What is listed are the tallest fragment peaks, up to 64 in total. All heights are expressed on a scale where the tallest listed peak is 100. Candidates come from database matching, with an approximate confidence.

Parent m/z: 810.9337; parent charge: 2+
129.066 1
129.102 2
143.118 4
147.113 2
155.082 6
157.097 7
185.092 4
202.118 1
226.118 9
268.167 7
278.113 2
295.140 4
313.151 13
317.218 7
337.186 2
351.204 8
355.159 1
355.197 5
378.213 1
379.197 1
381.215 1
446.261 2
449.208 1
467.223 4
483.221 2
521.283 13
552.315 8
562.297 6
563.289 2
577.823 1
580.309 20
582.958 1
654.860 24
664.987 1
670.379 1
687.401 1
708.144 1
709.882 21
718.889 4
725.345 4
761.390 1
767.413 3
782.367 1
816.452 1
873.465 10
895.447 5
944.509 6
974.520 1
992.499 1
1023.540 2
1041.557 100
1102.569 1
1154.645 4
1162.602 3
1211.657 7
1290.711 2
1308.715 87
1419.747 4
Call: SPQPGLPAGEQLEGLK - 0.99
Modified residues: none
Calculated monoisotopic mass: 1619.8519 Da
Mass error: +0.6 ppm
Share of listed intensity explained: 89%
Cleavages seen: 13 of 15
Species: Homo sapiens
Neutral mass: 1619.853 Da
What each peak is:
| m/z | ion |
|---|---|
| 129.07 | internal AG |
| 129.10 | y1-18 |
| 147.11 | y1 |
| 155.08 | internal PG |
| 157.10 | a2 |
| 185.09 | b2 |
| 226.12 | internal PQ |
| 268.17 | internal PGL |
| 295.14 | b3-18 |
| 313.15 | b3 |
| 317.22 | y3 |
| 355.16 | internal PAGE |
| 446.26 | y4 |
| 449.21 | b5-18 |
| 467.22 | b5 |
| 483.22 | internal PAGEQ |
| 521.28 | y10^2+ |
| 552.32 | a6 |
| 562.30 | b6-18 |
| 563.29 | b6-17 |
| 577.82 | y11^2+ |
| 580.31 | b6 |
| 654.86 | y13^2+ |
| 670.38 | y6-17 |
| 687.40 | y6 |
| 709.88 | y14-18^2+ |
| 718.89 | y14^2+ |
| 767.41 | y15^2+ |
| 816.45 | y7 |
| 873.47 | y8 |
| 944.51 | y9 |
| 1023.54 | y10-18 |
| 1041.56 | y10 |
| 1154.65 | y11 |
| 1211.66 | y12 |
| 1290.71 | y13-18 |
| 1308.72 | y13 |
| 1419.75 | y14-17 |

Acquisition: This sample is of Homo sapiens origin. Precursors were fragmented using HCD.